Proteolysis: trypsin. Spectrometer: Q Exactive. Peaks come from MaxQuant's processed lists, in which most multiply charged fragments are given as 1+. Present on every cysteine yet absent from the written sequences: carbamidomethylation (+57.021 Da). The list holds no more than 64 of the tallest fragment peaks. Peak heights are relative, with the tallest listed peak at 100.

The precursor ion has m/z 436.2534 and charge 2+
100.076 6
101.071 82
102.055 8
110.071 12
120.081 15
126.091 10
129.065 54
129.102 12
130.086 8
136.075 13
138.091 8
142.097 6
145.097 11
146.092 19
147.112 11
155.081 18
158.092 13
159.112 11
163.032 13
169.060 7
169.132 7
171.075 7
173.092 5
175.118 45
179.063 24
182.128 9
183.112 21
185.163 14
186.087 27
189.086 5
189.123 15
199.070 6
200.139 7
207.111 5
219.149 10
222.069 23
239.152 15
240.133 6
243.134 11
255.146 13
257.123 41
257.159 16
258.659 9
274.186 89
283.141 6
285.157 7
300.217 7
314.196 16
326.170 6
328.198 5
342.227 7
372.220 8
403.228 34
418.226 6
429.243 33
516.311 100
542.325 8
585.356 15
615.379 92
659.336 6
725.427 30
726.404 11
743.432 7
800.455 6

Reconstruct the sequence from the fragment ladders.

Precursor neutral mass is 870.492 Da (m/z 436.2534, charge state 2+).

Series: y; read from: C-terminus; start: water plus a proton (19.018):
y1 175.118: +156.100 = R
y2 274.186: +99.068 = V
y3 403.228: +129.042 = E
y4 516.311: +113.083 = L/I
y5 615.379: +99.068 = V
y6 743.432: +128.053 = Q
y7 800.455: +57.023 = G
Delta (MH+ - last y): 71.04 = A

Stepping through the b ions from the N-terminus, beginning from a proton (1.007):
b(n) 129.065: +128.058 = a gap (could be Q, or A + G, in either order)
b(n) 257.123: +128.058 = Q

The matching sequence is AGQVLEVR, which has a calculated mass of 870.492 Da. The steps do not tell L from I, so the letters chosen there are not shown by the ladders.

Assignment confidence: 0.99
Labelled peaks: 175.118 is y1 +R | 274.186 is y2 +V | 403.228 is y3 +E | 516.311 is y4 +L | 258.659 is y4^2 | 615.379 is y5 +V | 743.432 is y6 +Q | 372.220 is y6^2 | 800.455 is y7 +G | 129.065 is b2 +AG | 257.123 is b3 +Q | 158.092 is y1-17 | 257.159 is y2-17 | 725.427 is y6-18 | 726.404 is y6-17 | 101.071 is a2 | 186.087 is internal-GQ | 243.134 is internal-LE | 102.055 is E immonium